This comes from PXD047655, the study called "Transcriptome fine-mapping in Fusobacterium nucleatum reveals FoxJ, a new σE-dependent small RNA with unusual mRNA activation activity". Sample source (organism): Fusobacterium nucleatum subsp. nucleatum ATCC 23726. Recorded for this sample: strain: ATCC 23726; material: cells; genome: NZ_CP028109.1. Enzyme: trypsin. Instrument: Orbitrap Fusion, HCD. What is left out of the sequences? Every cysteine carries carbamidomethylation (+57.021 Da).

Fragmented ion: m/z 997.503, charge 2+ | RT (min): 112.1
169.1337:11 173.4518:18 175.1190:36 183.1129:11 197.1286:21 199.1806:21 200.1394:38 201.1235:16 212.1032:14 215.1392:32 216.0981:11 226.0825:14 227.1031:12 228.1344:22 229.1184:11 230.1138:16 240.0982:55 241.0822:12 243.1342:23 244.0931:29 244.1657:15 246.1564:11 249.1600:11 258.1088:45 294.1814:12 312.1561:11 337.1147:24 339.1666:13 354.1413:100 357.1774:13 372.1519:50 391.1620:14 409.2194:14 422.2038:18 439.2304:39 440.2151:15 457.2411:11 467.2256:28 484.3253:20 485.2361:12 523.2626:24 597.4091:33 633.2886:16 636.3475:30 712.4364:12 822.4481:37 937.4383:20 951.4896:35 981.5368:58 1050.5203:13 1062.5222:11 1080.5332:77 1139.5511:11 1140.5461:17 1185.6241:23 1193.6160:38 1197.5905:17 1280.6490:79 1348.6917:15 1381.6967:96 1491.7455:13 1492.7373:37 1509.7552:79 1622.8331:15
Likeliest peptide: EQNIQTSIEESVLNYAR, 90%
Molecular formula: C84H136N24O32 | Theoretical neutral mass: 1992.9752 Da | Bond coverage: 14 of 16 | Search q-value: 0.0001 | Taxon: Fusobacterium nucleatum | Observed mass: 1992.991 Da | Residues the ladder does not order: E1-Q2, S11-V12
Assigned peaks:
169.1337 11 ?
173.4518 18 ?
175.1190 36 y1
183.1129 11 SI-H2O internal
197.1286 21 ?
199.1806 21 ?
200.1394 38 NI-CO internal
201.1235 16 SI internal
212.1032 14 ?
215.1392 32 IE-CO internal
216.0981 11 ?
226.0825 14 ?
227.1031 12 ?
228.1344 22 NI internal
229.1184 11 ?
230.1138 16 a2
240.0982 55 b2-H2O
241.0822 12 b2-NH3
243.1342 23 IE internal
244.0931 29 ?
244.1657 15 ?
246.1564 11 y2
249.1600 11 ?
258.1088 45 b2
294.1814 12 ?
312.1561 11 ?
337.1147 24 ?
339.1666 13 ?
354.1413 100 b3-H2O
357.1774 13 ?
372.1519 50 b3
391.1620 14 ?
409.2194 14 y3
422.2038 18 ?
439.2304 39 ?
440.2151 15 ?
457.2411 11 a4
467.2256 28 b4-H2O
484.3253 20 ?
485.2361 12 b4
523.2626 24 y4
597.4091 33 ?
633.2886 16 ?
636.3475 30 y5
712.4364 12 ?
822.4481 37 y7
937.4383 20 ?
951.4896 35 y8
981.5368 58 ?
1050.5203 13 ?
1062.5222 11 y9-H2O
1080.5332 77 y9
1139.5511 11 ?
1140.5461 17 ?
1185.6241 23 ?
1193.6160 38 y10
1197.5905 17 ?
1280.6490 79 y11
1348.6917 15 ?
1381.6967 96 y12
1491.7455 13 y13-H2O
1492.7373 37 y13-NH3
1509.7552 79 y13
1622.8331 15 y14